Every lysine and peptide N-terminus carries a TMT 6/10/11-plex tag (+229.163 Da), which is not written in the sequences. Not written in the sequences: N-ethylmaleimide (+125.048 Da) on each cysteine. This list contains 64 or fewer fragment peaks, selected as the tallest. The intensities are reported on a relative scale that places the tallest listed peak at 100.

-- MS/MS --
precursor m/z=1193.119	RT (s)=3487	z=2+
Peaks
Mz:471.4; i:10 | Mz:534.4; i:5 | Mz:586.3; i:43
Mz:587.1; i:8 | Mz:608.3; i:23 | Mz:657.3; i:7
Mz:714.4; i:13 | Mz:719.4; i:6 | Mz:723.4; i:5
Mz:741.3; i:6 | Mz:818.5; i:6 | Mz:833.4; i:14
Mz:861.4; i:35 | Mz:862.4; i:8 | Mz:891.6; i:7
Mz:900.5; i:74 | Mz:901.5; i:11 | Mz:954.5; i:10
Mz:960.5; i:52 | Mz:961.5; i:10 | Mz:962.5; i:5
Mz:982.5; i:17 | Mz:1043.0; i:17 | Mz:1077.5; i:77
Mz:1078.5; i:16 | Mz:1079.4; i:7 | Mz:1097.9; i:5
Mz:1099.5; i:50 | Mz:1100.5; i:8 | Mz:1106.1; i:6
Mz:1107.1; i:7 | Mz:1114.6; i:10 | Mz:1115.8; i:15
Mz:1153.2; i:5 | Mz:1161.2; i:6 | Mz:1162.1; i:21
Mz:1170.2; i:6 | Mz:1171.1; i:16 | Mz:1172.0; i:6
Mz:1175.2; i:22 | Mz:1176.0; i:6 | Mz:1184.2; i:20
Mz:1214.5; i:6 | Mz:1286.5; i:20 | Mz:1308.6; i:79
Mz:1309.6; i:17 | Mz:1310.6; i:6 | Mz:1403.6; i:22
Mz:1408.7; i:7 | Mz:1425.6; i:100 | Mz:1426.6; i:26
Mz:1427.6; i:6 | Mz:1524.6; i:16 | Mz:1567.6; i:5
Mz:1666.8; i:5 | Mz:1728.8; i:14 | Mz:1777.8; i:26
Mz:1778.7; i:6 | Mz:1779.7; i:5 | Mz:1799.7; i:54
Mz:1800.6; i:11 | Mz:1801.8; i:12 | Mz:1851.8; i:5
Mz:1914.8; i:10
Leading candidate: AAVDAGFVPNDMQVGQTGK and a sodium ion in place of a proton (+21.982 Da), position not fixed by the fragments - 90%
Protein: Electron transfer flavoprotein subunit alpha, mitochondrial (Etfa, Q99LC5); Protein positions: 250-268
What each peak is:
1425.6: y11
1308.6: b11
1077.5: y8
900.5: y15++
1799.7: y15
960.5: b8
586.3: b4
861.4: b7
1426.6: y11 isotope
1184.2: parent-H2O++
1043.0: y18++
1309.6: b11 isotope
1524.6: y12
1078.5: y8 isotope
833.4: a7
1728.8: y14
714.4: b6
1800.6: y15 isotope
1914.8: y16
471.4: b3
961.5: b8 isotope
587.1: b4 isotope
862.4: b7 isotope
657.3: b5
1408.7: y11-NH3
891.6: y15-H2O++
1214.5: y9
818.5: y6
719.4: y5
1666.8: b14
1851.8: b16
1567.6: b13
534.4: y3

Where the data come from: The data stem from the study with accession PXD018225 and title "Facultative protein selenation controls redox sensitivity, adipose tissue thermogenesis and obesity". Derived from Mus musculus. Digest: trypsin. MS2 spectra: CID, acquired on LTQ Orbitrap Velos. Fragments were measured at unit resolution, so match them within 0.5 m/z.